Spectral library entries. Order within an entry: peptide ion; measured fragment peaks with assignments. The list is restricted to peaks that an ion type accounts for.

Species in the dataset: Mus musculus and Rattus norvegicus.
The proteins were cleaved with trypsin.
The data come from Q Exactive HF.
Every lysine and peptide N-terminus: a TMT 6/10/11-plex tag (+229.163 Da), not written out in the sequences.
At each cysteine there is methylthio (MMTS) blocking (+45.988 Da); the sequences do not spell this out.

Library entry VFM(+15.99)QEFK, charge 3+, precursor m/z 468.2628
120.080,680 "imm F";230.169,1000 "whole tag";301.242,370 "a1+";329.237,761 "b1+";376.273,598 "y1+";
448.309,124 "a2+";476.304,745 "b2+";523.341,674 "y2+";559.341,95 "b3-CH4SO+";623.339,197 "b3+";
634.374,51 "y3-H2O+";652.384,107 "y3+";687.403,23 "b4-CH4SO+";723.403,19 "a4+";751.401,52 "b4+";
763.417,56 "y4-NH3+";816.441,20 "b5-CH4SO+";880.440,48 "b5+"
ID confidence: very high, 99%

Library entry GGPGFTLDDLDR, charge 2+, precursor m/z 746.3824
112.087,15 "imm R-NH3";120.080,151 "imm F";158.091,53 "y1-NH3+";175.118,447 "y1+";212.101,44 "int(GPG)";
230.169,1000 "whole tag";259.196,33 "a1+";273.118,33 "y2-NH3+";287.190,39 "b1+";344.142,40 "int(LDD)";
344.210,157 "b2+";403.226,172 "y3+";441.263,27 "b3+";470.291,30 "a4+";498.284,143 "b4+";
518.254,169 "y4+";617.359,106 "a5+";645.353,40 "b5+";737.376,37 "parent-H2O++";859.486,48 "b7+";
974.507,135 "b8+";1089.534,205 "b9+";1317.651,139 "b11+"
ID confidence: very high, 99%